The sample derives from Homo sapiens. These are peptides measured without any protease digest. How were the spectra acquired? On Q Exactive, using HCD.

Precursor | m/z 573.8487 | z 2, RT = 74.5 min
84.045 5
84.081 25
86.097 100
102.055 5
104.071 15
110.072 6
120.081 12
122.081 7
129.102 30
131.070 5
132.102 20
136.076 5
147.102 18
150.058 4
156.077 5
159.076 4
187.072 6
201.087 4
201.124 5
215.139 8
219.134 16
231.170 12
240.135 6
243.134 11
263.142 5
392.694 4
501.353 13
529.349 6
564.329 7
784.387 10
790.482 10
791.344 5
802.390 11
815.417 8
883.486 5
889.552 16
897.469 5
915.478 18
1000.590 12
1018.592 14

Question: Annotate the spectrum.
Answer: 132.102 -> y1 | 790.482 -> y6 | 889.552 -> y7 | 1018.592 -> y8 | 1000.590 -> y8-H2O | 240.135 -> b2-H2O | 84.045 -> imm. E-H2O | 84.081 -> imm. K-NH3 | 86.097 -> imm. L/I | 102.055 -> imm. E | 120.081 -> imm. F

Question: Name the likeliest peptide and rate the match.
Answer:
* KEVFIRELI - 99%

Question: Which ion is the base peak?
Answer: mz=86.097; ion=imm. L/I; description=the immonium ion of leucine or isoleucine

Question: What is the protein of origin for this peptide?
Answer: Heat shock protein 75 kDa, mitochondrial (TRAP1, Q12931), residues 109 to 117.

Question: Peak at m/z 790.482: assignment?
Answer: Assignment for m/z 790.482: y6, i.e. the last 6 residues (FIRELI), charge 1+.